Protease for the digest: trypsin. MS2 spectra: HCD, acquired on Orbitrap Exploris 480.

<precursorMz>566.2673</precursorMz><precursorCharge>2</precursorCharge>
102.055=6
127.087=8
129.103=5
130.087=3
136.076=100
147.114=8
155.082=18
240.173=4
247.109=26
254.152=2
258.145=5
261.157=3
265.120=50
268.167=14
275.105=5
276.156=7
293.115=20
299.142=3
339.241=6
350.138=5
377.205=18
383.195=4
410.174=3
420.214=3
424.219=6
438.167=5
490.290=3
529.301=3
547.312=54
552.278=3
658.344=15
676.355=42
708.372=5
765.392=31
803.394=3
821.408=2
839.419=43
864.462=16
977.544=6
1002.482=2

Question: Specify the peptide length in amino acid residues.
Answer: It has 9 residues.

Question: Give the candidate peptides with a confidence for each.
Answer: EYYEGLTEK
Probability: 99%

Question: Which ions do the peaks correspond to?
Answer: 147.114 (y1+); 276.156 (y2+); 377.205 (y3+); 490.290 (y4+); 547.312 (y5+); 676.355 (y6+); 839.419 (y7+); 420.214 (y7++); 1002.482 (y8+); 293.115 (b2+); 129.103 (y1-H2O+); 130.087 (y1-NH3+); 258.145 (y2-H2O+); 529.301 (y5-H2O+); 658.344 (y6-H2O+); 821.408 (y7-H2O+); 275.105 (b2-H2O+); 438.167 (b3-H2O+); 102.055 (a1+); 265.120 (a2+); 350.138 (YEG internal); 136.076 (immonium Y)
Probably co-isolated: GPLVGGVQYGGK/2 at m/z 566.32, with 155.082 (b2+); 261.157 (y3+); 268.167 (b3+); 424.219 (y4+); 552.278 (y5+); 708.372 (y7+); 765.392 (y8+); 864.462 (y9+); 977.544 (y10+)